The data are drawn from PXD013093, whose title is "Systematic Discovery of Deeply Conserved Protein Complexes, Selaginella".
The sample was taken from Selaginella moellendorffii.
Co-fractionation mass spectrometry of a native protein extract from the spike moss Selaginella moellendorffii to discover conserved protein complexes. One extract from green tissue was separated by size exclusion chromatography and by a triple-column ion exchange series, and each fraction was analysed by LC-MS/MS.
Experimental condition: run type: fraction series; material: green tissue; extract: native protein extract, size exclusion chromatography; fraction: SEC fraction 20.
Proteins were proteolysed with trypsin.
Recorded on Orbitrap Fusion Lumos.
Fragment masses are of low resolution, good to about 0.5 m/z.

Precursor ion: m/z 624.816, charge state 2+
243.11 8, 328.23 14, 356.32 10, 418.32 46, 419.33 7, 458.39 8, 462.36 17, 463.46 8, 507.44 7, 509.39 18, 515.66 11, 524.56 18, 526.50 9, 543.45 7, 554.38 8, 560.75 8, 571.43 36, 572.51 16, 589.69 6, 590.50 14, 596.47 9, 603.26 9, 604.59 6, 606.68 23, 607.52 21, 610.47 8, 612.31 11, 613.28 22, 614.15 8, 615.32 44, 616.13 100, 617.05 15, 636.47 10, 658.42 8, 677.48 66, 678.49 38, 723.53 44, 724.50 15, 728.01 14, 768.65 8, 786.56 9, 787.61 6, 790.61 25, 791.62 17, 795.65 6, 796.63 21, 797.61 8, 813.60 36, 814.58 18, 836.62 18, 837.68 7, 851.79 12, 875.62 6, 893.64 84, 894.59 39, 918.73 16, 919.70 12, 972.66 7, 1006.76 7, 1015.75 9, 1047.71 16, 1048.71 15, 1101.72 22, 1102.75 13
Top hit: NYASVTSLHEK
Confidence in the match: 50%
Neutral mass: 1247.617 Da
What each peak is: 418.32 = b4-H2O, 507.44 = a5, 509.39 = y4-NH3, 526.50 = y4, 596.47 = y5-NH3, 613.28 = y5, 614.15 = y5 13C, 616.13 = p-H2O^2, 636.47 = b6, 723.53 = b7, 724.50 = b7 13C, 795.65 = y7-H2O, 796.63 = y7-NH3, 797.61 = y7-NH3 13C, 813.60 = y7, 814.58 = y7 13C, 836.62 = b8, 837.68 = b8 13C